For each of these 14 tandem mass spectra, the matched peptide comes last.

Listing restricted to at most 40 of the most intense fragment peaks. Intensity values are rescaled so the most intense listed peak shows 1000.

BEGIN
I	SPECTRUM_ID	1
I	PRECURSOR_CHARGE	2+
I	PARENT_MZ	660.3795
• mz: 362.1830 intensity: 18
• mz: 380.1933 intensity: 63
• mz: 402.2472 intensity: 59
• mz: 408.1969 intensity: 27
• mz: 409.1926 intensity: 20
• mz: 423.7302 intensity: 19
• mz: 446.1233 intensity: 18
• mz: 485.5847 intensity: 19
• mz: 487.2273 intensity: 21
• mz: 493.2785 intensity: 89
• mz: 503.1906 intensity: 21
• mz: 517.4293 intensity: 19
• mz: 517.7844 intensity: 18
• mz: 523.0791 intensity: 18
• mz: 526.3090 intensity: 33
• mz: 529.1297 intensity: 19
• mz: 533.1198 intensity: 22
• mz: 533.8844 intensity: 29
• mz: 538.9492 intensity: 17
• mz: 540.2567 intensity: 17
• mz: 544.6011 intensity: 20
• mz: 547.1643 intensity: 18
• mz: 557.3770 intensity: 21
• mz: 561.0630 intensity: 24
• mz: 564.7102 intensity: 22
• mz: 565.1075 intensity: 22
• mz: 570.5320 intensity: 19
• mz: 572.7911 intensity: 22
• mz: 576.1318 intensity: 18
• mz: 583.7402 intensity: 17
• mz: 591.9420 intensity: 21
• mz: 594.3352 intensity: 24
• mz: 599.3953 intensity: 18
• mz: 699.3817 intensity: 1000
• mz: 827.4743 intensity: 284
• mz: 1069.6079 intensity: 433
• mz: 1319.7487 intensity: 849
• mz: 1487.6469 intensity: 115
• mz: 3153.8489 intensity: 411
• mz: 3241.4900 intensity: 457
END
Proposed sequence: LHELKPAEGAVR [high]
Peak identities: y7 at 699.3817, parent at 1319.7487, y10 at 1069.6079, y8 at 827.4743, b4 at 493.2785, b3 at 380.1933, y4 at 402.2472, b3-H2O at 362.1830

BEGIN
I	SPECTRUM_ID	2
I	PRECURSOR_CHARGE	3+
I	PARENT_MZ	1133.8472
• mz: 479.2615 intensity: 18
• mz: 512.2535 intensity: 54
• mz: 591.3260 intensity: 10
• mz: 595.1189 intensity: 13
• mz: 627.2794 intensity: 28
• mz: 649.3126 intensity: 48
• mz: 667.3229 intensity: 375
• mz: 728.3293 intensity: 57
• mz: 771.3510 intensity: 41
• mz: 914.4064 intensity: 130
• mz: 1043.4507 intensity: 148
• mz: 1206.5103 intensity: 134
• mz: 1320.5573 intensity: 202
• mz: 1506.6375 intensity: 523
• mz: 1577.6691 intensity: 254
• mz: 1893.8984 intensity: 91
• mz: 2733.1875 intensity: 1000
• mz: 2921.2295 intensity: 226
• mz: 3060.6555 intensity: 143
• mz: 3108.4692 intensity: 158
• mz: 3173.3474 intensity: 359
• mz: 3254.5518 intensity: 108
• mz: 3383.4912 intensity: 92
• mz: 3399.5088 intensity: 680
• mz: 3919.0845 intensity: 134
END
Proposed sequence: LLHDGMPSTEENLKDAAAGENYEWTDMYAK [high]
Peak identities: y24 at 2733.1875, parent at 3399.5088, b6 at 667.3229, y28 at 3173.3474, y13 at 1577.6691, y10 at 1320.5573, y8 at 1043.4507, y9 at 1206.5103, y7 at 914.4064, b18 at 1893.8984, y6 at 728.3293, y4 at 512.2535, b6-H2O at 649.3126, y5 at 627.2794, b4 at 479.2615

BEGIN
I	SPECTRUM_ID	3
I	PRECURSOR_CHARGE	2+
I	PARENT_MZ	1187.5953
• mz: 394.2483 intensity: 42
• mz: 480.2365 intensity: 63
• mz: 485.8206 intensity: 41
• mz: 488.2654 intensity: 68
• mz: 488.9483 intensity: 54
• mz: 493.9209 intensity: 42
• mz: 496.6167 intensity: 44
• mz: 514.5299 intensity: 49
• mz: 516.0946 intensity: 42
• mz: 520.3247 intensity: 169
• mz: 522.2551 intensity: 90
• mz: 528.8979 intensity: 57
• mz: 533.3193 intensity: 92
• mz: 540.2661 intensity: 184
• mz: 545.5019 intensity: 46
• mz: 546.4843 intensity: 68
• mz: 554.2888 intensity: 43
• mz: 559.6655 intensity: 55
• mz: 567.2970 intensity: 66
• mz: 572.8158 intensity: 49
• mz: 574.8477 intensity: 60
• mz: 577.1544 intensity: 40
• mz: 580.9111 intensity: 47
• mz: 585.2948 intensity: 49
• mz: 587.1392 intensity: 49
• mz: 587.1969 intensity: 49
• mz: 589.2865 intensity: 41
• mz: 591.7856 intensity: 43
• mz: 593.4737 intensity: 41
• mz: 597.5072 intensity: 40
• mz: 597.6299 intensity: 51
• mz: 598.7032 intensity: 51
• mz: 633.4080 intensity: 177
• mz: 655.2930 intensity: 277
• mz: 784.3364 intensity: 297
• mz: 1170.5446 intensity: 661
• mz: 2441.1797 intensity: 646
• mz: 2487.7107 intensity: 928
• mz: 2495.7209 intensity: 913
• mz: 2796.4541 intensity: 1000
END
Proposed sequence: VLGLHLNDVQDSSVIEDEYTK [high]
Peak identities: y10 at 1170.5446, y6 at 784.3364, y5 at 655.2930, y4 at 540.2661, b6 at 633.4080, b5 at 520.3247, y4-H2O at 522.2551

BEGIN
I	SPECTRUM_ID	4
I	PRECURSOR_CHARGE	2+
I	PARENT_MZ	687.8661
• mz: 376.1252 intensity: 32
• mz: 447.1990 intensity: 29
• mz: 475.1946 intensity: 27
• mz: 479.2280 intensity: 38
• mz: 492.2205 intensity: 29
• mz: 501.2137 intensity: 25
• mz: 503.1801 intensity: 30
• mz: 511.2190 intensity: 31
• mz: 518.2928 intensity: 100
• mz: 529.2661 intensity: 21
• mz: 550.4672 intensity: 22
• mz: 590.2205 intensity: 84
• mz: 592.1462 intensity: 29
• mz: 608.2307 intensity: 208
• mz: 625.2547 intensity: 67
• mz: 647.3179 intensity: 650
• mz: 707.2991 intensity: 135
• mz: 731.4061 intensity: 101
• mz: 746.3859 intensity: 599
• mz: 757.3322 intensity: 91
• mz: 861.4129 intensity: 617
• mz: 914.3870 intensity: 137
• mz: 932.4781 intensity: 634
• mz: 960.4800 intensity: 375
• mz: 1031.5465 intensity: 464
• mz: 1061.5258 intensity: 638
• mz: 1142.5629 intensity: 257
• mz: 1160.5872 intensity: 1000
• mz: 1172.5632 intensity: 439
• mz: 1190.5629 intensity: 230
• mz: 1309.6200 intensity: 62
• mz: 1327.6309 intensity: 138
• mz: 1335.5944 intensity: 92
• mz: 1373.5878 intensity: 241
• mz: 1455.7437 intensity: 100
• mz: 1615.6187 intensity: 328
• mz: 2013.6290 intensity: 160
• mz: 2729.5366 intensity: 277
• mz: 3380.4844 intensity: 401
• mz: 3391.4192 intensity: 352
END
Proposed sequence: TIEVSNNVSNVAK [high]
Peak identities: y11 at 1160.5872, y9 at 932.4781, y10 at 1031.5465, y7 at 731.4061, y5 at 518.2928

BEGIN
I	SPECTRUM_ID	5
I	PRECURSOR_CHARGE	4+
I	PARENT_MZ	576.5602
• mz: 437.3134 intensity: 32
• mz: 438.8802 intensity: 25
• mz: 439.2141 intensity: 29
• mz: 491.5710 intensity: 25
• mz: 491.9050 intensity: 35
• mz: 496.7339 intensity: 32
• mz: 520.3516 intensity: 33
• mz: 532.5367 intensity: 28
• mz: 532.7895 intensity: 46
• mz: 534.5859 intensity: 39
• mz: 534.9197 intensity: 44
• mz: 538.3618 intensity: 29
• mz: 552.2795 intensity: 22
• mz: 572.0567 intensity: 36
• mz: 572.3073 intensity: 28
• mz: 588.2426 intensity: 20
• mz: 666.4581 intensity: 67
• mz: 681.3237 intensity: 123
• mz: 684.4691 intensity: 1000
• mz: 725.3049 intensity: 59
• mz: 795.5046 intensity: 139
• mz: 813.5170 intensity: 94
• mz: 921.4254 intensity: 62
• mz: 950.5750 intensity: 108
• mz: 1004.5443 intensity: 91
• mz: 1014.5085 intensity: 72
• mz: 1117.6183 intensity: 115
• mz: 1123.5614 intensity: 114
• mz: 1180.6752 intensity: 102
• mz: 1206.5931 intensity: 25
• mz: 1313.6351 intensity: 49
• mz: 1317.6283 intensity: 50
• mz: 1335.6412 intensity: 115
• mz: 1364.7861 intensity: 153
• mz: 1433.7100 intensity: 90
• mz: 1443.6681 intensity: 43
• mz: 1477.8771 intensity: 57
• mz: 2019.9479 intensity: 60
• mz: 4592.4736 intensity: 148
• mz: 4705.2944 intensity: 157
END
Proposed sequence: SAHYEHTIAITEHEPLILTK [high]
Peak identities: y6 at 684.4691, y12 at 1364.7861, y7-H2O at 795.5046, b12-H2O at 1335.6412, b10 at 1123.5614, y8 at 950.5750, y10 at 1180.6752, y7 at 813.5170, y17 2+ at 1004.5443, y6-H2O at 666.4581, b8-H2O at 921.4254, b6 at 725.3049, y13 at 1477.8771, parent-H2O 4+ at 572.0567, int. PLIL at 437.3134, b9-H2O 2+ at 496.7339, int. PLILT at 538.3618, parent-NH3 4+ at 572.3073, b11-H2O at 1206.5931, b5 at 588.2426

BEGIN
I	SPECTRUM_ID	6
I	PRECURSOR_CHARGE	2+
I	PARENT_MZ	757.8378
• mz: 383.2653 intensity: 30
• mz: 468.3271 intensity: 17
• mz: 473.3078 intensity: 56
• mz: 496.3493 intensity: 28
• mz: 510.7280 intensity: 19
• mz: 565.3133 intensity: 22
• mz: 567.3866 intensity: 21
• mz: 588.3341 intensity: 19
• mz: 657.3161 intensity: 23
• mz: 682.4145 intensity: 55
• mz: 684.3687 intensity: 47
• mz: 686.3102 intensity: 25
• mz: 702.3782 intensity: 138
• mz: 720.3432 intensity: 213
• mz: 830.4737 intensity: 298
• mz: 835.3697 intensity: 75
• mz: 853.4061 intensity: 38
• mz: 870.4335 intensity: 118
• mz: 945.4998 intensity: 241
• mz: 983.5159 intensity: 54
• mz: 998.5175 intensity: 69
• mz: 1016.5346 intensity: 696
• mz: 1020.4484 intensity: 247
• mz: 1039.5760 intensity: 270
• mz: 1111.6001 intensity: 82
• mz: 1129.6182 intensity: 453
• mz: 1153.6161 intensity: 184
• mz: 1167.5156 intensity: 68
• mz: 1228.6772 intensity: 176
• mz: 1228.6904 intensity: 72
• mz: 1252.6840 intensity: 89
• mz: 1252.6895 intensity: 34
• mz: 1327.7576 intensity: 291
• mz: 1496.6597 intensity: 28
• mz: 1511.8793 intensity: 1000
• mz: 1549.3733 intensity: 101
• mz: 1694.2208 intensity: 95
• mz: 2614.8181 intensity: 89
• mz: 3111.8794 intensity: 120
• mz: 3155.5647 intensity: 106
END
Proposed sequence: EFAFGQDGSYTHR [high]
Peak identities: y9 at 1020.4484, y6 at 720.3432, y7 at 835.3697, y10 at 1167.5156, y9 2+ at 510.7280

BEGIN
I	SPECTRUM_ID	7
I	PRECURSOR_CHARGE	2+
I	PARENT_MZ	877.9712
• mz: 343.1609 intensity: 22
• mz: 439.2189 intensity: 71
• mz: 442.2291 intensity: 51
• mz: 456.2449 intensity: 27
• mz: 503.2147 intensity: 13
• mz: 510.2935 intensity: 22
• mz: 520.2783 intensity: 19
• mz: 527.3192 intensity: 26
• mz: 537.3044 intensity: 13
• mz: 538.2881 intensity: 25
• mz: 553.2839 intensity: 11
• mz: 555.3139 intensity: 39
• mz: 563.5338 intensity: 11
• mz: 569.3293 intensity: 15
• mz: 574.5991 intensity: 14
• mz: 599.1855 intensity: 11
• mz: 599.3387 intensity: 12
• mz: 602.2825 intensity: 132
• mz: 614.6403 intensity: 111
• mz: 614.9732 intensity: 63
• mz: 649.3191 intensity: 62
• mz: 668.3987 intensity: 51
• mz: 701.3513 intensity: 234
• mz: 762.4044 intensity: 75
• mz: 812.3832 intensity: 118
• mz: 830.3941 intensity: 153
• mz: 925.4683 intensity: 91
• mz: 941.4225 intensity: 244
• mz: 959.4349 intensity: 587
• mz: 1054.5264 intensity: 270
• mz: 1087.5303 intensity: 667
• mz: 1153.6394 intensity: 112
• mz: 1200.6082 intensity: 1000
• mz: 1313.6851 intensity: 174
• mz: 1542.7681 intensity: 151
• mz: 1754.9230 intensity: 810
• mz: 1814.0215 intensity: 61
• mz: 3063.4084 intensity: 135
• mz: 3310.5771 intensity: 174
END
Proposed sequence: IVNDILKEEVYYEK [very high]
Peak identities: y9 at 1200.6082, parent at 1754.9230, y8 at 1087.5303, y7 at 959.4349, y7-H2O at 941.4225, y5 at 701.3513, y6 at 830.3941, y12 at 1542.7681, y4 at 602.2825, y6-H2O at 812.3832, b10 at 1153.6394, y3 at 439.2189, b6 at 668.3987, b4 at 442.2291, b5 at 555.3139, int. NDIL at 456.2449, a5 at 527.3192, b5-NH3 at 538.2881, int. NDI at 343.1609, b5-H2O at 537.3044

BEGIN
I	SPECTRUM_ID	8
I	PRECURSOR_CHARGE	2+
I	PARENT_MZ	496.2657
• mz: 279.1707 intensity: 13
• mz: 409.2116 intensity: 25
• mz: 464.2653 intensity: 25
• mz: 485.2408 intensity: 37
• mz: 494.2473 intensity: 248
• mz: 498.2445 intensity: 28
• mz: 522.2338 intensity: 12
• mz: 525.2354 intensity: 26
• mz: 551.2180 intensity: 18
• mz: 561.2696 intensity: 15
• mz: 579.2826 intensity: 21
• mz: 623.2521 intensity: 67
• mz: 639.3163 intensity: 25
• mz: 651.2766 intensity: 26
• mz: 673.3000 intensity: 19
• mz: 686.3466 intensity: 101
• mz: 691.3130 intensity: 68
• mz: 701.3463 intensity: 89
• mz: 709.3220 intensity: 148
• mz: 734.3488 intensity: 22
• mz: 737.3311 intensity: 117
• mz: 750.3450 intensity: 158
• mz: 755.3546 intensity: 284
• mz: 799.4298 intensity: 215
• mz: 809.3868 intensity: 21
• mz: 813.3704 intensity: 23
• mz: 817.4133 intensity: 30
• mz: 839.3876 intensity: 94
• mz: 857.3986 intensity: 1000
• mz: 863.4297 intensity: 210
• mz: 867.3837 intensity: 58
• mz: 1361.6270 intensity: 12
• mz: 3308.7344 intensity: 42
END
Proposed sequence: KLVEM(ox)AER [high]
Peak identities: y7-CH4SO at 799.4298, y7 at 863.4297, y6 at 750.3450, y6-CH4SO at 686.3466, b7 at 817.4133, y5 at 651.2766, b7 2+ at 409.2116, parent-CH4SO 2+ at 464.2653, y4 at 522.2338

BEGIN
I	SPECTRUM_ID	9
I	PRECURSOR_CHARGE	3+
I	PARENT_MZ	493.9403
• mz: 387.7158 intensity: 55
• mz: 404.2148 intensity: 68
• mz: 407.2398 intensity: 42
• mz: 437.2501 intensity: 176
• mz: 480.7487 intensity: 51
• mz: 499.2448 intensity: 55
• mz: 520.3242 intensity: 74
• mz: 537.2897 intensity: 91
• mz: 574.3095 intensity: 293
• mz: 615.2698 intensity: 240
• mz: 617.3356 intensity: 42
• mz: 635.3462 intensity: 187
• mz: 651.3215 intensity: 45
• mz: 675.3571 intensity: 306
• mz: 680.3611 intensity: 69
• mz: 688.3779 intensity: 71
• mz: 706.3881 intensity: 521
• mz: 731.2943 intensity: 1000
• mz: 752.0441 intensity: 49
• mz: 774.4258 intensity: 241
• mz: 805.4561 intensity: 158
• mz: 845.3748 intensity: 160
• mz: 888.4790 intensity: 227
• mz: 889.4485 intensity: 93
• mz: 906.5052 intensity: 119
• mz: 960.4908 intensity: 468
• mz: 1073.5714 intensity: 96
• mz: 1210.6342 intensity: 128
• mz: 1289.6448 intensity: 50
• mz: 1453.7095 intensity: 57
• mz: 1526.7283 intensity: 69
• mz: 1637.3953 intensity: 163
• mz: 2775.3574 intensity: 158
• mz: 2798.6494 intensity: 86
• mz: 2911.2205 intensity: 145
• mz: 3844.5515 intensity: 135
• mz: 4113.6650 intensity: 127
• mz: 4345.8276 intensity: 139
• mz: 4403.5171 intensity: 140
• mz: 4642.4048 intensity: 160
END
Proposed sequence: LGVHIADVTHYVR [very high]
Peak identities: b7 at 706.3881, y8 at 960.4908, y5 at 675.3571, y4 at 574.3095, y6 at 774.4258, y3 at 437.2501, b8 at 805.4561, y10 at 1210.6342, b9 at 906.5052, y9 at 1073.5714, y7 at 889.4485, y9 2+ at 537.2897, b5 at 520.3242, b7-H2O at 688.3779, y10 3+ at 404.2148, y6 2+ at 387.7158, y8 2+ at 480.7487, b4 at 407.2398

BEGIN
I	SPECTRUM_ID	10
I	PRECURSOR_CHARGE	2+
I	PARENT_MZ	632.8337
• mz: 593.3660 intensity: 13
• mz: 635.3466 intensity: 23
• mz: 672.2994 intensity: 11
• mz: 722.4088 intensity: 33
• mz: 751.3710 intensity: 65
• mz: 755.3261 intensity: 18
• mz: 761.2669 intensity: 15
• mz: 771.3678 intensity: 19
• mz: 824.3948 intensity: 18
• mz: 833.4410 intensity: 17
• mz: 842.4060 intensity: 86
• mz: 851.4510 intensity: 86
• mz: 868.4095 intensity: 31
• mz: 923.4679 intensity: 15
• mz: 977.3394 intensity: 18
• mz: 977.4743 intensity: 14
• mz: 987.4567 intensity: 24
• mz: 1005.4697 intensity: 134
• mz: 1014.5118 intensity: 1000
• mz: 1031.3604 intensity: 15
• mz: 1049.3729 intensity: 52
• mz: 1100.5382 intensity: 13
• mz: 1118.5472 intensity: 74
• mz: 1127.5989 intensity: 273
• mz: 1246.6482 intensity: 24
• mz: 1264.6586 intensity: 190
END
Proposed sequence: HLYEEVAYLK [very high]
Peak identities: y8 at 1014.5118, y9 at 1127.5989, parent at 1264.6586, b8 at 1005.4697, b7 at 842.4060, y7 at 851.4510, b9 at 1118.5472, y6 at 722.4088, b8-H2O at 987.4567, b6 at 771.3678, b7-H2O at 824.3948, y7-H2O at 833.4410, a8 at 977.4743, b9-H2O at 1100.5382, y5 at 593.3660, b5 at 672.2994

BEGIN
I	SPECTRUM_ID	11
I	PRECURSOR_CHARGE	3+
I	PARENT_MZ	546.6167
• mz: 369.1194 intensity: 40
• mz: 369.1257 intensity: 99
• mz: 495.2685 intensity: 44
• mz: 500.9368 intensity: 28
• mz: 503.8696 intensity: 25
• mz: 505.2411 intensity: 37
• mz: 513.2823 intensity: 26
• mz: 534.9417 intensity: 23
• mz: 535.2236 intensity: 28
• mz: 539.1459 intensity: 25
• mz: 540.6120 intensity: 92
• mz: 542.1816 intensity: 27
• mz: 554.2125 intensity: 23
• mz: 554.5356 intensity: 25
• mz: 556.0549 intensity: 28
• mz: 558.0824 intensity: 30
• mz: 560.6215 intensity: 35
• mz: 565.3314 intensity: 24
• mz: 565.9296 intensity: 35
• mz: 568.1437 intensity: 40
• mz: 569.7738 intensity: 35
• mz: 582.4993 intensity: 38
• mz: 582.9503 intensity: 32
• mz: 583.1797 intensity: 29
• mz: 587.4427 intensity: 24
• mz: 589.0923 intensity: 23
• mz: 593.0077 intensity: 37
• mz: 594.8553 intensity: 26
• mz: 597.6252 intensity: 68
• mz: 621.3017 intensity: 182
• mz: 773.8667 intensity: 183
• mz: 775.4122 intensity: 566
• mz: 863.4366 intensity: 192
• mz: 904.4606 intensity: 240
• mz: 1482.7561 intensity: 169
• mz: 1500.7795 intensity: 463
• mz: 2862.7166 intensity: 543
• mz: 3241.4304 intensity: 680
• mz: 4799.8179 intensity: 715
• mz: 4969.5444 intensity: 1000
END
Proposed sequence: HPDGTIIEYVQHTK [high]
Peak identities: y6 at 775.4122, y13 at 1500.7795, y7 at 904.4606, b8 at 863.4366, b6 at 621.3017, y13-H2O at 1482.7561, parent-H2O 3+ at 540.6120, y4-H2O at 495.2685, y4 at 513.2823

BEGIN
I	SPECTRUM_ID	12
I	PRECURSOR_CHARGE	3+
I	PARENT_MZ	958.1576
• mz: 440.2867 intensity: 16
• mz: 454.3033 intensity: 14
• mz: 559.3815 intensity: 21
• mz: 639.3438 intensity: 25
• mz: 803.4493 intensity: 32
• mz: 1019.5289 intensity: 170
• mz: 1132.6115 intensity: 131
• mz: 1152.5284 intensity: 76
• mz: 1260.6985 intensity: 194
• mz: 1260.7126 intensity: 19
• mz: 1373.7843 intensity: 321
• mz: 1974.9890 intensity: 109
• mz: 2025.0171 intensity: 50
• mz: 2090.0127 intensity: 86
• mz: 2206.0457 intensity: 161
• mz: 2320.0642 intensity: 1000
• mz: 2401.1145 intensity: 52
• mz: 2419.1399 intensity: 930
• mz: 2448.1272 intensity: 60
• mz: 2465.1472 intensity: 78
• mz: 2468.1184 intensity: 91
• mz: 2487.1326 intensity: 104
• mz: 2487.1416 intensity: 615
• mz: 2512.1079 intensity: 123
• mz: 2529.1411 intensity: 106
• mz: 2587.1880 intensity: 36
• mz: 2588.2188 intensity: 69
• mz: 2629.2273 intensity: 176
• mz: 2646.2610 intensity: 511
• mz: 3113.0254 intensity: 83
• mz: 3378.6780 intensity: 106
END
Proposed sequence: IINLVDDDNNEEDIKISEEDIVISK [high]
Peak identities: y20 at 2320.0642, y21 at 2419.1399, y23 at 2646.2610, y12 at 1373.7843, y11 at 1260.6985, y23-NH3 at 2629.2273, y9 at 1019.5289, y10 at 1132.6115, y17 at 1974.9890, y18 at 2090.0127, y21-H2O at 2401.1145, y7 at 803.4493, y5 at 559.3815, int. INLV at 440.2867, b4 at 454.3033

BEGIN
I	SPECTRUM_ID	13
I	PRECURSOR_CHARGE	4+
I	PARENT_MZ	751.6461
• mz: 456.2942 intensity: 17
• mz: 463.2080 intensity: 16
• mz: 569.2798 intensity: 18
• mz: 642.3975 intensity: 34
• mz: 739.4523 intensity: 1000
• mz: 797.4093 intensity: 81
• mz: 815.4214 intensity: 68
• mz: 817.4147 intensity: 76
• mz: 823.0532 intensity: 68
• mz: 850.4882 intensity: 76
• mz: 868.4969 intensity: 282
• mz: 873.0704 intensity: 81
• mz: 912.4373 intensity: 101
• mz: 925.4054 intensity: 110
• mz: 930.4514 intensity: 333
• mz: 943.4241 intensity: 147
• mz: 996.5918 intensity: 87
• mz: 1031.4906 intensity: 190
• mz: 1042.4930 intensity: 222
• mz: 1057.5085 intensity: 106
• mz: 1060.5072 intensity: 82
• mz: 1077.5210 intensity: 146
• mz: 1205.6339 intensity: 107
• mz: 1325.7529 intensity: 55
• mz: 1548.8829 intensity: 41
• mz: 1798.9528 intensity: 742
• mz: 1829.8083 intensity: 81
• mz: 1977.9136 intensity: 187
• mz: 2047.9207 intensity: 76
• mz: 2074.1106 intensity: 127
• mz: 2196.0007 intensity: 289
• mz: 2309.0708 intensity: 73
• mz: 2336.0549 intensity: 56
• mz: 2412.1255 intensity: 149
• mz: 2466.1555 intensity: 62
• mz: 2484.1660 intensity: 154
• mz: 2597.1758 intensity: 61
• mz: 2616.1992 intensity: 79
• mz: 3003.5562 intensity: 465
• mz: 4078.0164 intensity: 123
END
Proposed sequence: DIEKETVDFKPNFDESLKEPSVLPAR [high]
Peak identities: y7 at 739.4523, y16 at 1798.9528, parent at 3003.5562, b8 at 930.4514, y8 at 868.4969, b9 at 1077.5210, y18 at 2074.1106, b8-H2O at 912.4373, y9 at 996.5918, b7-H2O at 797.4093, y8-H2O at 850.4882, b7 at 815.4214, y12 at 1325.7529, y6 at 642.3975, y4 at 456.2942

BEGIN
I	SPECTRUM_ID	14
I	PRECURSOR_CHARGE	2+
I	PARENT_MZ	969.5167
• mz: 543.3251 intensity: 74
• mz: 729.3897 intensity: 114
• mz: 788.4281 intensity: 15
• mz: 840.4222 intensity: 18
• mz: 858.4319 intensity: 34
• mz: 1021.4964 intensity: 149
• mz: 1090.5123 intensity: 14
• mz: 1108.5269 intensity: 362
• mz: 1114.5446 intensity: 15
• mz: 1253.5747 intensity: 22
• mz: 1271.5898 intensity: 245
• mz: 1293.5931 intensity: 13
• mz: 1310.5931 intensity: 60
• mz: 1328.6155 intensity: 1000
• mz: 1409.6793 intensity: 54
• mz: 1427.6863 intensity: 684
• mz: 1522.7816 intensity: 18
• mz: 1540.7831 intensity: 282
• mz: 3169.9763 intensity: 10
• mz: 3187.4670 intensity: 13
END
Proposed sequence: LGNIIVGYSYEGEPVTAR [high]
Peak identities: y12 at 1328.6155, y13 at 1427.6863, y10 at 1108.5269, y11 at 1271.5898, y9 at 1021.4964, y7 at 729.3897, y5 at 543.3251, y12-H2O at 1310.5931, y13-H2O at 1409.6793, y8 at 858.4319, y11-H2O at 1253.5747, y8-H2O at 840.4222, y10-H2O at 1090.5123

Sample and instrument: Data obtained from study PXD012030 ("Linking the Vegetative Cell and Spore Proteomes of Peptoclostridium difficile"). Sample species: Clostridioides difficile 630. Sample details: strain: 630; method: 15N metabolic labelling; ZIC-HILIC fractionation; nanoLC FT-ICR MS/MS. Peptides were generated by digestion with trypsin.